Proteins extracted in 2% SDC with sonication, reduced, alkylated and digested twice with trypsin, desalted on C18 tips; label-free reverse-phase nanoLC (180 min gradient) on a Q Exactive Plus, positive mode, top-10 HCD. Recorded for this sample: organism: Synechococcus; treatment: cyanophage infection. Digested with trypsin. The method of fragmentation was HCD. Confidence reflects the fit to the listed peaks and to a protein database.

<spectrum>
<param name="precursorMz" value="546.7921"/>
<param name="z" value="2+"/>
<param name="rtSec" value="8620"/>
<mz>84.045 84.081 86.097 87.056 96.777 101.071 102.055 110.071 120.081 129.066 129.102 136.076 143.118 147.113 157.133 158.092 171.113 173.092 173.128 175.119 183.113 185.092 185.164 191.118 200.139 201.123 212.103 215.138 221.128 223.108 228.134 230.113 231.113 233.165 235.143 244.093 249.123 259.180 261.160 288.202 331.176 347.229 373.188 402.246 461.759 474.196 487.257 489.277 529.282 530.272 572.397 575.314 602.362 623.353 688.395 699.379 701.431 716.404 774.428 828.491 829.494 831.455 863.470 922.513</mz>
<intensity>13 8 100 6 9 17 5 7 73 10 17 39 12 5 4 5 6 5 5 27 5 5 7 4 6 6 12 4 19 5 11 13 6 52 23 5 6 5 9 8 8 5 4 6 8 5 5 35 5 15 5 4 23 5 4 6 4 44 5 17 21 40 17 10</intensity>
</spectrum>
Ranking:
1. GATFNLSNLR (prob. 99%)
PTMs: none
Elemental formula: C47H77N15O15
Calculated mass: 1091.5724 Da
Mass error: -2.5 ppm
Matched intensity: 54%
Bond coverage: 8 of 9
Order not fixed by the main ion series: G1-A2
Peak assignments: immonium L/I 86.097 | immonium N 87.056 | a2 101.071 | immonium F 120.081 | b2 129.066 | y1-NH3 158.092 | int AT 173.092 | int LS-CO 173.128 | y1 175.119 | int LS-H2O 183.113 | int NL-CO 200.139 | int LS 201.123 | b3-H2O 212.103 | int TF-CO 221.128 | int NL 228.134 | b3 230.113 | int TF-H2O 231.113 | int TF 249.123 | y2 288.202 | y3 402.246 | b5-NH3 474.196 | y4 489.277 | y5 602.362 | y6-NH3 699.379 | y6 716.404 | y7 863.470